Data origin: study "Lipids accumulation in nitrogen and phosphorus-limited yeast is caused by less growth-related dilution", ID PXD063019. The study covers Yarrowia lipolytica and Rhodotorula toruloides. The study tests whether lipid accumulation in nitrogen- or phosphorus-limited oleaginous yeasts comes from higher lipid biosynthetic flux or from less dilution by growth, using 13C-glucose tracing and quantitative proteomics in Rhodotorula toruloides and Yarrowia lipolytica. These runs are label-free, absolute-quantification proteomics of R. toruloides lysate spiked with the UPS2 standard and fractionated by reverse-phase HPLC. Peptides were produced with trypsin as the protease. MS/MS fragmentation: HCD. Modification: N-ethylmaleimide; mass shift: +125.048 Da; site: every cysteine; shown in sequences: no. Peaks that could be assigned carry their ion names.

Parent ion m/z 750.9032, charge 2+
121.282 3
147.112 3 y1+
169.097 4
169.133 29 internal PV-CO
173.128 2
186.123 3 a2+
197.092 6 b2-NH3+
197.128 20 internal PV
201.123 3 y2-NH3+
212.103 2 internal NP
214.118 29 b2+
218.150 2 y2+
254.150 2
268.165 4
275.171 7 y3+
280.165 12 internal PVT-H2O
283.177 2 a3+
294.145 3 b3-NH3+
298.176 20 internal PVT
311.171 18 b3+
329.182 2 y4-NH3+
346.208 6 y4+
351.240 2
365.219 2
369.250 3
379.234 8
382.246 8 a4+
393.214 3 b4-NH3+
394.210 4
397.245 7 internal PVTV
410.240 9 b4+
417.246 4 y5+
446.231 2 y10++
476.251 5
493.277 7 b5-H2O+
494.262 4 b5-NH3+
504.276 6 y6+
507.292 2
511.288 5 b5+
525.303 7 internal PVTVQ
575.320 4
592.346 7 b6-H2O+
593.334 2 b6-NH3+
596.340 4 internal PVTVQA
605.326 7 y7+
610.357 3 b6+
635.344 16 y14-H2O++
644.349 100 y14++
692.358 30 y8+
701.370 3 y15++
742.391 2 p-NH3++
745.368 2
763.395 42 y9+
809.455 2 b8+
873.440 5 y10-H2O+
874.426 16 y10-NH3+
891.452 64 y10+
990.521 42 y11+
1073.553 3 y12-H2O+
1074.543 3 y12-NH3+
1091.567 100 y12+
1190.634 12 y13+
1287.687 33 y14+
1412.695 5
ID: VNPVTVQASTSAAGAK [99%]
Formula: C63H109N19O23
Precursor error: -1.7 ppm
Intensity explained: 93%
Protein match: Sorting nexin-3 (FGENESH: predicted gene_4.9, A0A0K3CCS2)
Organism: Rhodotorula toruloides
Observed mass: 1499.792 Da
Order taken from the database: none